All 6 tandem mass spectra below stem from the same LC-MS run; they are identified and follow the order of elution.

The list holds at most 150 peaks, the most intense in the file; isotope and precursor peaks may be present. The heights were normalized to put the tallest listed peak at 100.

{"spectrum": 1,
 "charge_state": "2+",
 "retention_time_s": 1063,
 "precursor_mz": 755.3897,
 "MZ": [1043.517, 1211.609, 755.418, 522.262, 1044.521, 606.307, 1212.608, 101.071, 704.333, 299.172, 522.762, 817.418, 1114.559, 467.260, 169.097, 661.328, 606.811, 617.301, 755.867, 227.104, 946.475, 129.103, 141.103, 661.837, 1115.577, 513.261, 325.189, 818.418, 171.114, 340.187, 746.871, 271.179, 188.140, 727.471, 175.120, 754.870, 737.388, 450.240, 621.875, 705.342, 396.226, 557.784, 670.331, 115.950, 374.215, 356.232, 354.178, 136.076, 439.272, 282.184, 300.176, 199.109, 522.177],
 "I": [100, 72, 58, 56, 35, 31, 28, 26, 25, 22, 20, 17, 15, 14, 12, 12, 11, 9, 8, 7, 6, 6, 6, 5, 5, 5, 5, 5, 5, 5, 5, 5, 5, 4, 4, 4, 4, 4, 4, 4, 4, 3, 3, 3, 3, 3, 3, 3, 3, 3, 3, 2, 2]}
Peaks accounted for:
175.120 y1 +R
374.215 y3 +AQ
617.301 y6 +GGE
704.333 y7 +S
817.418 y8 +L
946.475 y9 +E
1043.517 y10 +P
522.262 y10++
1114.559 y11 +A
557.784 y11++
1211.609 y12 +P
606.307 y12++
670.331 y13++ +Q
171.114 b2 +LG
299.172 b3 +Q
396.226 b4 +P
467.260 b5 +A
513.261 y10-H2O++
661.328 y13-H2O++
450.240 b5-NH3
271.179 a3
439.272 a5
746.871 precursor-NH3++
141.103 internal-PA-CO
169.097 internal-PA
199.109 internal-PE-CO
227.104 internal-PE
340.187 internal-PEL
354.178 internal-GQPA
101.071 immonium Q
300.176 b3 isotope
522.762 y10++ isotope
606.811 y12++ isotope
705.342 y7 isotope
818.418 y8 isotope
1044.521 y10 isotope
1212.608 y12 isotope
Candidate peptides:
* LGQPAPELSGGEAQR 99%
Chemical formula: C63H104N20O23
Explained intensity: 83%
Neutral mass: 1508.765 Da

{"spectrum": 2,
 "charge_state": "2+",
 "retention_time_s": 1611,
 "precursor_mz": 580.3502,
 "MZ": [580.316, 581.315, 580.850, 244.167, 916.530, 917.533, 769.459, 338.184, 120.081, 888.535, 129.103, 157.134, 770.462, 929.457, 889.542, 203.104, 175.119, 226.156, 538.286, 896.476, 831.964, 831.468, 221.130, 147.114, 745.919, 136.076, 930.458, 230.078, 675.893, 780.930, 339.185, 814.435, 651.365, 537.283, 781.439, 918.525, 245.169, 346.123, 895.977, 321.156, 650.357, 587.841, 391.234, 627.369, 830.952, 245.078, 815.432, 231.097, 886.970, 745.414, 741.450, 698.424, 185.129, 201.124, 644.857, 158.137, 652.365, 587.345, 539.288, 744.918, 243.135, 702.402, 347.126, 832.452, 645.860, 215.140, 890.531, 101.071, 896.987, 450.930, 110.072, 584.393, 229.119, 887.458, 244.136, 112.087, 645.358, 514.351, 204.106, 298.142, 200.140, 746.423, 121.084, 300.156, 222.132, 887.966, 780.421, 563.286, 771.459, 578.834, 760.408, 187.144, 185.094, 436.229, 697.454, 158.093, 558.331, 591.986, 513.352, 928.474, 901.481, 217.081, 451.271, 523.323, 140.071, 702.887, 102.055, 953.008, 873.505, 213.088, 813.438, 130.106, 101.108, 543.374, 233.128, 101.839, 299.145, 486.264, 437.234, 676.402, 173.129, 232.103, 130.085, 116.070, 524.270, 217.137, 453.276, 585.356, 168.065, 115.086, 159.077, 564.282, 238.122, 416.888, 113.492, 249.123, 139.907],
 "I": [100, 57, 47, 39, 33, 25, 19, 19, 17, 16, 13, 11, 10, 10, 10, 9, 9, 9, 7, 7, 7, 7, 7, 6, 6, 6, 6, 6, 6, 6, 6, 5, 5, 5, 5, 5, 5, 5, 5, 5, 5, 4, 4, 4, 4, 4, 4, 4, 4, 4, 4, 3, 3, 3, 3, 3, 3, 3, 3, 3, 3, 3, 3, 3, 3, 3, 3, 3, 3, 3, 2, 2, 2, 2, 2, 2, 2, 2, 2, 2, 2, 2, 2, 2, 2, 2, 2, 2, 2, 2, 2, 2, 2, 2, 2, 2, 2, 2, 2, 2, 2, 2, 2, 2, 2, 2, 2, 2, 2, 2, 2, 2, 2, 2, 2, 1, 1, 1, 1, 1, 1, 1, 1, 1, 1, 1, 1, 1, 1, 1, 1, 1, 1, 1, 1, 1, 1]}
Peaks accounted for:
147.114 y1 +K
244.167 y2 +P
391.234 y3 +F
215.140 b2 +TI
486.264 b4 +RD
698.424 b6 +VI
769.459 b7 +A
916.530 b8 +F
129.103 y1-H2O
130.085 y1-NH3
226.156 y2-H2O
558.331 y5-NH3
187.144 a2
888.535 a8
101.108 immonium K
112.087 immonium R-NH3
120.081 immonium F
121.084 immonium F isotope
130.106 y1-H2O isotope
245.169 y2 isotope
770.462 b7 isotope
771.459 b7 2nd isotope
889.542 a8 isotope
917.533 b8 isotope
Candidate peptides:
* TIRDVIAFPK 99%
Chemical formula: C54H90N14O14
Explained intensity: 29%
Neutral mass: 1158.686 Da

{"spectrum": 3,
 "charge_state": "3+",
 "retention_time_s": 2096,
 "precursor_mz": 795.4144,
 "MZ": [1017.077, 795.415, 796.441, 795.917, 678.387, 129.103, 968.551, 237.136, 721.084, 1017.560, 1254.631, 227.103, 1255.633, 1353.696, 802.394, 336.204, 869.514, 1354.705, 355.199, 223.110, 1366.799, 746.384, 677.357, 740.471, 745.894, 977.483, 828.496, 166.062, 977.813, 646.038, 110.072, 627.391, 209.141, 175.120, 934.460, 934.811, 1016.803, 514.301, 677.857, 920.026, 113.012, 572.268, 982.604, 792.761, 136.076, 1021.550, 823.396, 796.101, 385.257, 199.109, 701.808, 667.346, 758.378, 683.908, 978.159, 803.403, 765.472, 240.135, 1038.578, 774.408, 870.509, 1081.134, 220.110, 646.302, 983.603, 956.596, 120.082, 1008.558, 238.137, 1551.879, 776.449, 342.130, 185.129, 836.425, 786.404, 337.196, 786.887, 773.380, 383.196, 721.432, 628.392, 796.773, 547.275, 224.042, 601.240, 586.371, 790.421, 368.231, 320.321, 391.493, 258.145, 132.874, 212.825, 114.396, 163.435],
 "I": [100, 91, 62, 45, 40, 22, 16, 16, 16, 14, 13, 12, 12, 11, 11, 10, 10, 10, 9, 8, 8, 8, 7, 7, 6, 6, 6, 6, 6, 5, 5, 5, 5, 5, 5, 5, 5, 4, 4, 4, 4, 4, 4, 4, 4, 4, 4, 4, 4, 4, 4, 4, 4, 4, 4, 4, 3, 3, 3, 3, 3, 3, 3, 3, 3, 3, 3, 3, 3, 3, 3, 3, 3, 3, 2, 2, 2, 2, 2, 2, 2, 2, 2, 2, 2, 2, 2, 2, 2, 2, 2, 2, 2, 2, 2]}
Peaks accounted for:
175.120 y1 +R
385.257 y3 +PL
514.301 y4 +E
627.391 y5 +I
740.471 y6 +L
869.514 y7 +E
982.604 y8 +L
802.394 b8
572.268 b11++ +PED
701.808 b13++ +MQ
368.231 y3-NH3
774.408 a8
795.415 precursor+++
110.072 immonium H
628.392 y5 isotope
803.403 b8 isotope
870.509 y7 isotope
983.603 y8 isotope
Candidate peptides:
* SHHNVGGLPEDMQLELIEPLR 90%
Chemical formula: C103H166N30O33S
Explained intensity: 21%
Protein match: GMP synthase [glutamine-hydrolyzing] (guaA, A0A1M6IVY8)
Neutral mass: 2383.221 Da

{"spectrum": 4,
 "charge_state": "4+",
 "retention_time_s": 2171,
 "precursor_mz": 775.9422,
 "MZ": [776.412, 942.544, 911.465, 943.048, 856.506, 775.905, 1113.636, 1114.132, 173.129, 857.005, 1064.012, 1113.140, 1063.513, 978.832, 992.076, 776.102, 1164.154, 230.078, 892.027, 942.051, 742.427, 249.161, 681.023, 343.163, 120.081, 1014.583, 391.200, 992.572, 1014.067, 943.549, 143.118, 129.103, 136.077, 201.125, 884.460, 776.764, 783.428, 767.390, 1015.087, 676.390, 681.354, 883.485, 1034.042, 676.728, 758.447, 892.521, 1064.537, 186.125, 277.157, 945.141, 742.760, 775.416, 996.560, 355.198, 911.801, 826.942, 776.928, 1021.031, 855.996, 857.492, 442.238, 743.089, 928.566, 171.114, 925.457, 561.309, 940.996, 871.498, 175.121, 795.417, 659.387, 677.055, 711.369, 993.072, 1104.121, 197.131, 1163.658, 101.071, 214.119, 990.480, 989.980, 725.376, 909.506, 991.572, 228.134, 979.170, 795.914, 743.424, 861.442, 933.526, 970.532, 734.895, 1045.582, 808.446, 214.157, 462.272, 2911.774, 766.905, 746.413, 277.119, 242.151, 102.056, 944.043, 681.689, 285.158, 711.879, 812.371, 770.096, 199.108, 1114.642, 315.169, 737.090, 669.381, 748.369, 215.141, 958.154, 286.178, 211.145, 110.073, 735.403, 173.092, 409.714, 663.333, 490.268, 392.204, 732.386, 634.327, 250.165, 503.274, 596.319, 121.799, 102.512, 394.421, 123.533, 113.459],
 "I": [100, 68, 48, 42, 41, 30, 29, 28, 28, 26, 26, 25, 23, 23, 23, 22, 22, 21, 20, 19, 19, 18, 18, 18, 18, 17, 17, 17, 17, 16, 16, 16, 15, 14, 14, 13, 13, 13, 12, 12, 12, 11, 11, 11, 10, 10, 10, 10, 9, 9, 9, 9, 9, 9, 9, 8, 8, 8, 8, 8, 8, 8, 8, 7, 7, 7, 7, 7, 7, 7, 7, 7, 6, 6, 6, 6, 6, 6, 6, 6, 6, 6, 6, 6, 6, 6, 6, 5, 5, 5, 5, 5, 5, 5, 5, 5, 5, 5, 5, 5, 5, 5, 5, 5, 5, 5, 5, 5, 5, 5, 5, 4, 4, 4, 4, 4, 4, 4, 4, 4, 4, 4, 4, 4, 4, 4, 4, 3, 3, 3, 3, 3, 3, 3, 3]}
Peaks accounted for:
175.121 y1 +R
659.387 y6
758.447 y7 +V
928.566 y9 +GL
1014.067 y20++
676.390 y20+++
1113.140 y22++ +PT
742.427 y22+++
1163.658 y23++ +T
277.157 b2 +YI
391.200 b3 +N
490.268 b4 +V
871.498 y17-H2O++
1104.121 y22-H2O++
249.161 a2
462.272 a4
102.056 immonium E
136.077 immonium Y
250.165 a2 isotope
392.204 b3 isotope
676.728 y20+++ isotope
742.760 y22+++ isotope
743.089 y22+++ 2nd isotope
743.424 y22+++ 3rd isotope
1113.636 y22++ isotope
1114.132 y22++ 2nd isotope
1114.642 y22++ 3rd isotope
Candidate peptides:
* YINVTAITPTPLGEGKTTTTIGLVEGLGKR 90%
Chemical formula: C138H234N36O44
Explained intensity: 19%
Protein match: Formate--tetrahydrofolate ligase (fhs, A0A1M6DXT7)
Neutral mass: 3099.740 Da

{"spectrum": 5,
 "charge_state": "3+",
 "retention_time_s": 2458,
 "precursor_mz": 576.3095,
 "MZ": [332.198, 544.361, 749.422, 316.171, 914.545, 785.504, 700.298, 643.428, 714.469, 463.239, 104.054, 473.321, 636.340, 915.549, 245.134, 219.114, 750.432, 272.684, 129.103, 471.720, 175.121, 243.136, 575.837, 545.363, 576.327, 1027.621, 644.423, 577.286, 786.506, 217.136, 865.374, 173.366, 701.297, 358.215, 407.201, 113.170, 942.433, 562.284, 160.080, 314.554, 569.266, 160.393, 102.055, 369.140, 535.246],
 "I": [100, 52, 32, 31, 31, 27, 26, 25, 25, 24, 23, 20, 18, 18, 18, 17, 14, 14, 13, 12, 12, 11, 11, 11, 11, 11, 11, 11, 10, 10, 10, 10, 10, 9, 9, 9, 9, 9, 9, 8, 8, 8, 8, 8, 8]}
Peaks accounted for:
175.121 y1 +R
473.321 y4 +AVK
544.361 y5 +A
272.684 y5++
643.428 y6 +V
714.469 y7 +A
785.504 y8 +A
914.545 y9 +E
1027.621 y10 +I
700.298 b6
942.433 b8 +IE
243.136 internal-IE
102.055 immonium E
104.054 immonium M
545.363 y5 isotope
701.297 b6 isotope
786.506 y8 isotope
915.549 y9 isotope
Candidate peptides:
* MDPEQVIEAAVAAVKR 90%
Chemical formula: C74H127N21O24S
Explained intensity: 44%
Protein match: 2-isopropylmalate synthase (leuA, A0A6N7IPZ7)
Neutral mass: 1725.907 Da

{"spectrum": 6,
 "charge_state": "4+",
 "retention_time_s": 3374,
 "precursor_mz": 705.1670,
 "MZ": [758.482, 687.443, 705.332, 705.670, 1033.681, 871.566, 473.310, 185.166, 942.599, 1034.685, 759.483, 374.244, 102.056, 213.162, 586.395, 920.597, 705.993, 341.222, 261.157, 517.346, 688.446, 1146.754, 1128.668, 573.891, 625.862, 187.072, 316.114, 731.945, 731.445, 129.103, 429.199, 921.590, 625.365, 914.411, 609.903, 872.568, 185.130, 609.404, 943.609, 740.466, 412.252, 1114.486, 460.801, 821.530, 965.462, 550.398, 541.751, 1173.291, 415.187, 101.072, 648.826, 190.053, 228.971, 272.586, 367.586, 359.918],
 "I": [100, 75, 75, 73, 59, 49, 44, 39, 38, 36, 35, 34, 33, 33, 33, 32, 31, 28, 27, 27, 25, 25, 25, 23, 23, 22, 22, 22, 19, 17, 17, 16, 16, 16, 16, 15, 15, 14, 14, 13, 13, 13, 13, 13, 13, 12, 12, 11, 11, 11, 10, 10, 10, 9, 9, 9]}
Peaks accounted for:
261.157 y2 +NK
374.244 y3 +L
473.310 y4 +V
586.395 y5 +L
687.443 y6 +T
758.482 y7 +A
871.566 y8 +L
942.599 y9 +A
1128.668 y11 +GE
213.162 b2 +IV
341.222 b3 +Q
412.252 b4 +A
920.597 b9
460.801 b9++
1033.681 b10 +I
517.346 b10++
1146.754 b11 +I
573.891 b11++
609.404 b12++ +A
731.445 b14++ +ED
129.103 y1-H2O
740.466 y7-H2O
185.166 a2
185.130 internal-IA
187.072 internal-EG
316.114 internal-AED
415.187 internal-AEDV
429.199 internal-IAED
550.398 internal-PLLII
101.072 immonium Q
102.056 immonium E
609.903 b12++ isotope
688.446 y6 isotope
731.945 b14++ isotope
759.483 y7 isotope
872.568 y8 isotope
943.609 y9 isotope
1034.685 b10 isotope
Candidate peptides:
* IVQAGKPLLIIAEDVEGEALATLVLNK 99%
Chemical formula: C128H221N31O39
Explained intensity: 75%
Protein match: Chaperonin GroEL (groEL, A0A1M6E6S5)
Neutral mass: 2816.639 Da

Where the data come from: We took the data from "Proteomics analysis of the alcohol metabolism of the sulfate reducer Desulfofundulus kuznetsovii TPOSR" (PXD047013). Species sampled: Desulfofundulus sp. TPOSR. Sample conditions: strain: TPOSR (DSM 110707); genome: GCF_011393055.1; material: cells; treatment: lactate (20 mM) as electron donor; time: mid-exponential phase. The digest was prepared with trypsin. Measured on Orbitrap Exploris 480 (HCD).